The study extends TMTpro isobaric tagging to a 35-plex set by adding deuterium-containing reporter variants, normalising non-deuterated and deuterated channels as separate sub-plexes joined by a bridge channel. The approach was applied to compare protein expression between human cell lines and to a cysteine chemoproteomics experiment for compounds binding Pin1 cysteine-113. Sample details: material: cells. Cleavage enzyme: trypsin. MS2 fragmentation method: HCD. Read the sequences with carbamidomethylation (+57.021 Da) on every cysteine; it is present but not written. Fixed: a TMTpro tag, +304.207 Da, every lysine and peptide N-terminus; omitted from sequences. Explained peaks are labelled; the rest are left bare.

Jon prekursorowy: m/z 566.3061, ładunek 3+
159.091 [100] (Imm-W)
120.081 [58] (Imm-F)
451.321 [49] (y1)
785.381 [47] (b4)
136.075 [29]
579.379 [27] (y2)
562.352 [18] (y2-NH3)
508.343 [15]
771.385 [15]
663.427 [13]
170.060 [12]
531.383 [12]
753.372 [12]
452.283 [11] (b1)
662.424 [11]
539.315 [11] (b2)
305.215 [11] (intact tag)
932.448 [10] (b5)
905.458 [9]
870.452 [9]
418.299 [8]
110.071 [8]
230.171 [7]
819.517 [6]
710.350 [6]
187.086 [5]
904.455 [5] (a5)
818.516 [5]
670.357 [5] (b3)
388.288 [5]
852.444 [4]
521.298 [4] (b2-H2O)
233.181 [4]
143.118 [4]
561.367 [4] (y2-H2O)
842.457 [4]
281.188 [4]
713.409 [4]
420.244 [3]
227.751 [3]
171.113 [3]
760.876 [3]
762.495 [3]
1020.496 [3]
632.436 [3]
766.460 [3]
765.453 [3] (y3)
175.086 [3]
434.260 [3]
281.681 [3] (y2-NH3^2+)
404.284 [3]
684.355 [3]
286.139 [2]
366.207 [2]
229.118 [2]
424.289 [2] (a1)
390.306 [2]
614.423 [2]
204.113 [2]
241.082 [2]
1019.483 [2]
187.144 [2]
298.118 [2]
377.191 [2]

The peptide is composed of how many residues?
Number of residues: 8.

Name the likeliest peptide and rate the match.
FSMDFWQK [confident, 99%]

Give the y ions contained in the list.
y1, y2 and y3.

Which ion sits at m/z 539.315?
m/z 539.315 = b2; the first 2 residues (FS), charge 1+.